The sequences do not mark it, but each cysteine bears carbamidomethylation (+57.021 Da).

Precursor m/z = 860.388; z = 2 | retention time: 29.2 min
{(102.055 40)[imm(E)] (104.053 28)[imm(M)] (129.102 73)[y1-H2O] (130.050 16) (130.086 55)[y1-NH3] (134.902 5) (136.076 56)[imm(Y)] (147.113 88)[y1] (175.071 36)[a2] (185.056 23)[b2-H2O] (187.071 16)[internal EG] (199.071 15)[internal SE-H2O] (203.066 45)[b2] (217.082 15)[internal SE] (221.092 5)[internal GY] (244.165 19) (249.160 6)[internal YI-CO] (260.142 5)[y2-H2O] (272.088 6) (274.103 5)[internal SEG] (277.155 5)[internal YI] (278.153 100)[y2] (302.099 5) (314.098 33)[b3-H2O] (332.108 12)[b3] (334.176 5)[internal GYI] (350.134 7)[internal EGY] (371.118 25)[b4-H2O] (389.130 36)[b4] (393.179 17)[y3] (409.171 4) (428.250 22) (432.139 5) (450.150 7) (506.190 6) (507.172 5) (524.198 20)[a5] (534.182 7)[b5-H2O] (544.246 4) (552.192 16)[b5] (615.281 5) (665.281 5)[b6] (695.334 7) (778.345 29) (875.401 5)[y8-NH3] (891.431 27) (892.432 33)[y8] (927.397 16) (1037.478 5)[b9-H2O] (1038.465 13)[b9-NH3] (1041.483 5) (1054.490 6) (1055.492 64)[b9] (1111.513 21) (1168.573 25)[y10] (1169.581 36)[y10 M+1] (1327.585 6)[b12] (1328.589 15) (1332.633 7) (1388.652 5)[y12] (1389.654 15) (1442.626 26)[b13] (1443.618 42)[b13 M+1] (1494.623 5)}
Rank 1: DSEGYIYARGSQDMK (prob. 0.99)
Molecular formula: C72H110N20O27S
Monoisotopic mass: 1718.7570 Da
Source protein: Aminoacylase-1 (Acy1, Q99JW2)
Position in protein: 101-115
Taxon: Mus musculus

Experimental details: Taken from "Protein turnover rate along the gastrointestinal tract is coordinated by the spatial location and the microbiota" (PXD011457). Organism: Mus musculus. Conditions of this sample: treatment: germ-free. The protease used was trypsin. These are HCD spectra.